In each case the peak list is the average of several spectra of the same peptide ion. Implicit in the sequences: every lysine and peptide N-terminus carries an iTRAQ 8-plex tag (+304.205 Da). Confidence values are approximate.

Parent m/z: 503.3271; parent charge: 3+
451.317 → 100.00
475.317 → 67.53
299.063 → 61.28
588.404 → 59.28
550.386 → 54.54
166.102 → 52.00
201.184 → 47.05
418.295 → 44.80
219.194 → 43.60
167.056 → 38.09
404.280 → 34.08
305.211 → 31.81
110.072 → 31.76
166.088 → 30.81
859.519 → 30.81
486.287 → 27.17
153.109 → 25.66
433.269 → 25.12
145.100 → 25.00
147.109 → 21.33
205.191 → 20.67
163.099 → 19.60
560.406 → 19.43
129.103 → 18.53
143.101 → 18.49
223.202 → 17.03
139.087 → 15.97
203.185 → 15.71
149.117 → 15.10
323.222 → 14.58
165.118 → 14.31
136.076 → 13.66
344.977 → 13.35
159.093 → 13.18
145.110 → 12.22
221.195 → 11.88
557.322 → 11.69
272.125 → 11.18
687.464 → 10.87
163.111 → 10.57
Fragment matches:
y1	451.317
y2	550.386
b1	418.295
b2	475.317
b3	588.404
b4	687.464
b6	859.519
a3	560.406
VDG internal	272.125
cleaved tag	305.211
Putative peptide: IGLVDGVVK
Posterior probability: 99%
Modifications: only the fixed ones; Chemical formula: C55[13C]14H122N16[15N]2O18; Intensity explained: 37%; Backbone bonds with an ion: 7 of 8; Protein match: Fatty acid oxidation complex subunit alpha (fadB, P21177); Stretches of unproven order: D5-G6

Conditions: This one is from Escherichia coli. Fragmentation type: HCD.